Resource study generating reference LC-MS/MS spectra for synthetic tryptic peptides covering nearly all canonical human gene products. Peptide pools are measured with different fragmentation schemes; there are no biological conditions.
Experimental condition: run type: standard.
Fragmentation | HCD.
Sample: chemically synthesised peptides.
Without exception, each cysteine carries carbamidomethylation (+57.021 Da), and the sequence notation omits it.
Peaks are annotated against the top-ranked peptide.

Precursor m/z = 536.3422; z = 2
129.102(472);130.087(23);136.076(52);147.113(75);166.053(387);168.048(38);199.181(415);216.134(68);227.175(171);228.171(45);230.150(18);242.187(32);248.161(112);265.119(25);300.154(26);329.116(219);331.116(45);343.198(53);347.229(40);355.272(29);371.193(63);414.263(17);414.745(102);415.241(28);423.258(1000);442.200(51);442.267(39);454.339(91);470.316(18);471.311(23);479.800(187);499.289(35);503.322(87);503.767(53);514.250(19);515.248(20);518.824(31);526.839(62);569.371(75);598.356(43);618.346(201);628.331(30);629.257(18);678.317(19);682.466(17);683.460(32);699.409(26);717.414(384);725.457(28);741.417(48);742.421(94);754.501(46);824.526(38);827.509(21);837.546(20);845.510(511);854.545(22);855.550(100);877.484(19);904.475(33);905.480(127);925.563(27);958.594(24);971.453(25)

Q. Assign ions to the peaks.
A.
147.11: y1
248.16: y2
347.23: y3
503.32: y5
618.35: y6
717.41: y7
845.51: y8
423.26: y8^2+
958.59: y9
479.80: y9^2+
227.18: b2
355.27: b3
454.34: b4
569.37: b5
725.46: b7
824.53: b8
925.56: b9
129.10: y1-H2O
130.09: y1-NH3
230.15: y2-H2O
699.41: y7-H2O
414.75: y8-NH3^2+
199.18: a2
228.17: internal-KV
242.19: internal-IK
343.20: internal-KVD
371.19: internal-VDGV

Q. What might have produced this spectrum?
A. LIKVDGVVTK
Confidence in the match: 0.99

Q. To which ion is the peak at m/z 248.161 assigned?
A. The peak at m/z 248.161 is assigned to y2, which represents the last 2 residues (TK), charge 1+.

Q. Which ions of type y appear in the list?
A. y1, y2, y3, y5, y6, y7, y8 and y9.